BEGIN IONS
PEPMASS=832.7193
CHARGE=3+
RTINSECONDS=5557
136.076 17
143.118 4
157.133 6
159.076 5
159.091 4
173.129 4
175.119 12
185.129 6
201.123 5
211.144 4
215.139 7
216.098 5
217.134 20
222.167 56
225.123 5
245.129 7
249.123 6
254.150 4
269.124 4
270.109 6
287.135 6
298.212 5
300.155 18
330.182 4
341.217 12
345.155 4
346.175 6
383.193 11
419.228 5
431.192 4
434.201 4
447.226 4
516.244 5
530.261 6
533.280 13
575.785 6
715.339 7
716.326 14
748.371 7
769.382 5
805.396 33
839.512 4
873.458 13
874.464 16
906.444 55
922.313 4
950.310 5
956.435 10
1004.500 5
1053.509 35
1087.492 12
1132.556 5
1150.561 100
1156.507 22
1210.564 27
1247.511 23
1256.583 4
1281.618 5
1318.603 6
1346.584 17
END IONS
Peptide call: ALIFSGDHDMC(+57.02)VPFTGSQAWTR 0.99
Chemical formula: C110H162N30O33S2
Bond coverage: 12 of 21
Species: Cajanus cajan
Explained peaks: 157.133 a2; 159.076 int. TG; 159.091 immonium W; 175.119 y1; 185.129 b2; 216.098 int. SQ; 217.134 int. PF-CO; 245.129 int. PF; 249.123 int. FT; 269.124 int. SQA-H2O; 287.135 int. SQA; 298.212 b3; 346.175 int. PFT; 533.280 y4; 575.785 y10^2; 748.371 y6; 805.396 y7; 906.444 y8; 956.435 b9; 1053.509 y9; 1087.492 b10; 1132.556 y10-H2O; 1150.561 y10; 1156.507 y20^2; 1247.511 b11; 1346.584 b12

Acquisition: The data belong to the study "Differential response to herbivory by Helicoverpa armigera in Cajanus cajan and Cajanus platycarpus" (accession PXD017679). The biological material was derived from Cajanus cajan. The sample: material: leaf. The digestion used trypsin. Acquisition instrument: Q Exactive HF.